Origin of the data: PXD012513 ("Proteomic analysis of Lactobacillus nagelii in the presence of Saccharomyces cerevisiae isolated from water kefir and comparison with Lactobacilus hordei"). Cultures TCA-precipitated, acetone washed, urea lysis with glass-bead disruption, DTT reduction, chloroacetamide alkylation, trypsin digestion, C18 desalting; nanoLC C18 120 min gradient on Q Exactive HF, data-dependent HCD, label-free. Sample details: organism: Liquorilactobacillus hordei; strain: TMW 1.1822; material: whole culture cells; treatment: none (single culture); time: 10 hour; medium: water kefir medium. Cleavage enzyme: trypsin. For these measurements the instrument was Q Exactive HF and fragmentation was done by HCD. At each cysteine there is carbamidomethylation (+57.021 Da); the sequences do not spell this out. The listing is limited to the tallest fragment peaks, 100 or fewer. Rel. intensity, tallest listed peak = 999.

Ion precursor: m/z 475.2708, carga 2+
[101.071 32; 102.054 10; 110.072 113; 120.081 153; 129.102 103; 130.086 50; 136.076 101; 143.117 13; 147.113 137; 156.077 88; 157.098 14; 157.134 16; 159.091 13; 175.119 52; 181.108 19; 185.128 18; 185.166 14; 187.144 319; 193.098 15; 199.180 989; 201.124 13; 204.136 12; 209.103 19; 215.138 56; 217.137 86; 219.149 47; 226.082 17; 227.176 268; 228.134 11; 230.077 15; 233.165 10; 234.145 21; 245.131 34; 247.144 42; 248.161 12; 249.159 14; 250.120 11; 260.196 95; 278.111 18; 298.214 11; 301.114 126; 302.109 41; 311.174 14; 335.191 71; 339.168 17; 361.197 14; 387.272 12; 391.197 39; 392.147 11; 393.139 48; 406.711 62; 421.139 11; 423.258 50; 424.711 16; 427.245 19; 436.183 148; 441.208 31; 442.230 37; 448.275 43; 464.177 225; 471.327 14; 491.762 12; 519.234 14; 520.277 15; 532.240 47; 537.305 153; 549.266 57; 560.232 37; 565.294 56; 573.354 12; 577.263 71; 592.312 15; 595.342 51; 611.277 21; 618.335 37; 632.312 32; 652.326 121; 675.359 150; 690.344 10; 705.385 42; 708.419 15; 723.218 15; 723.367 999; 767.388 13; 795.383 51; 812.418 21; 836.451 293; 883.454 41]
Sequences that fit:
1. LLADNYIK 99%
PTMs: none | Monoisotopic mass: 948.5280 Da | Precursor error: -1.0 ppm | Intensity explained: 60% | From protein: Phosphoglycerate dehydrogenase (BSQ49_04515, A0A3S6QNG4) | Position in protein: 236-243 | Observed mass: 948.527 Da
Peak annotations:
- y1 +K, 147.113
- y2 +I, 260.196
- y3 +Y, 423.258
- y4 +N, 537.305
- y5 +D, 652.326
- y6 +A, 723.367
- y7 +L, 836.451
- b2 +LL, 227.176
- b3 +A, 298.214
- b6 +DNY, 690.344
- y1-H2O, 129.102
- y1-NH3, 130.086
- y4-NH3, 520.277
- a2, 199.180
- LA-CO internal, 157.134
- LA internal, 185.128
- DN internal, 230.077
- NY-CO internal, 250.120
- NY internal, 278.111
- ADN internal, 301.114
- NYI internal, 391.197
- DNY internal, 393.139
- ADNY internal, 464.177
- Y immonium, 136.076